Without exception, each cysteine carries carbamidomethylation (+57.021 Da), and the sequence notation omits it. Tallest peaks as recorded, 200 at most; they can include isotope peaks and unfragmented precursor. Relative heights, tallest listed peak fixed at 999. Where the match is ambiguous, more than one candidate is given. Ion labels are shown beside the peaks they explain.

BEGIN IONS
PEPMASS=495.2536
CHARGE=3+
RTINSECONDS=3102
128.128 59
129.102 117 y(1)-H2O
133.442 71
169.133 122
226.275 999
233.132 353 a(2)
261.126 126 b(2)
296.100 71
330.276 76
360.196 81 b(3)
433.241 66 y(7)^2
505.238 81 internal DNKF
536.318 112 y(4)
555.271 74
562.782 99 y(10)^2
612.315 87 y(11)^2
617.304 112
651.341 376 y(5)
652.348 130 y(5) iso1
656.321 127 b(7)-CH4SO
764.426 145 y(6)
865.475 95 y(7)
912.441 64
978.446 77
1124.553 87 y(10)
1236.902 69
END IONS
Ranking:
* M[Oxidation]LVGSDTIDNKFK | 0.99
Elemental formula: C64H106N16O22S; Monoisotopic mass: 1482.7388 Da; Precursor error: +0.1 ppm; Intensity explained: 54%; Backbone bonds with an ion: 6 of 12; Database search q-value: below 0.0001; Protein match: Chloroplast vesicle-inducing protein in plastids 1 (CHLRE_13g583550v5, Q66YD0); Position in protein: 224-236; Taxon: Chlamydomonas reinhardtii; Precursor neutral mass: 1482.739 Da

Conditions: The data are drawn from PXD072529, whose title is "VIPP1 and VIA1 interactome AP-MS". The study covers Synechocystis sp. PCC 6803 and Chlamydomonas reinhardtii. Experimental condition: extract: co-immunoprecipitation eluate, in-gel trypsin digest. enzyme=trypsin. Fragmentation was carried out by HCD.